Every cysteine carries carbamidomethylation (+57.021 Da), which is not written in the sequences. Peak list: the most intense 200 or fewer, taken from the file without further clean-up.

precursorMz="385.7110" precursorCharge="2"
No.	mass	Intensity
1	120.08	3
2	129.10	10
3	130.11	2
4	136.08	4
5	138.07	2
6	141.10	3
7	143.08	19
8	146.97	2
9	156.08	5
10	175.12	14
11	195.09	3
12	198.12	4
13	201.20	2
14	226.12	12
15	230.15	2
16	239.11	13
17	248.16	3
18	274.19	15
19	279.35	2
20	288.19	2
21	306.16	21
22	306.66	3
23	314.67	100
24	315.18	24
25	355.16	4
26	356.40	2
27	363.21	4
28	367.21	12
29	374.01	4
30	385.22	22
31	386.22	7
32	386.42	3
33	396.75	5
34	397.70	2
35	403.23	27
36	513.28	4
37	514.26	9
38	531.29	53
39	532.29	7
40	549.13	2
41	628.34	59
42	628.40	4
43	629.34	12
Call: AAPQEVR
Conf.: very high
PTMs: none
Formula: C32H55N11O11
Calculated monoisotopic mass: 769.4083 Da
Mass error: -1.0 ppm
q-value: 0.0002
Protein's organism: Trichoplusia ni
Peak identities:
* 143.08 = b2
* 175.12 = y1
* 198.12 = int PQ-28
* 226.12 = int PQ
* 274.19 = y2
* 306.16 = y5-17^2
* 306.66 = y5-17^2 iso1
* 314.67 = y5^2
* 315.18 = y5^2 iso1
* 355.16 = int PQE
* 385.22 = y3-18
* 403.23 = y3
* 513.28 = y4-18
* 514.26 = y4-17
* 531.29 = y4
* 532.29 = y4 iso1
* 628.34 = y5
* 629.34 = y5 iso1

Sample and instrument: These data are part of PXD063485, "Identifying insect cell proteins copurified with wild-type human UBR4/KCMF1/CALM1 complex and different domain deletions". The sample was prepared from Trichoplusia ni. Recorded for this sample: strain: High Five cells; material: purified recombinant human UBR4/KCMF1/CALM1 complex with copurified insect proteins; extract: HisTrap affinity and size-exclusion purification. The protein sample was treated with Asp-N for digestion. Spectra from Orbitrap Exploris 480, fragmentation method HCD.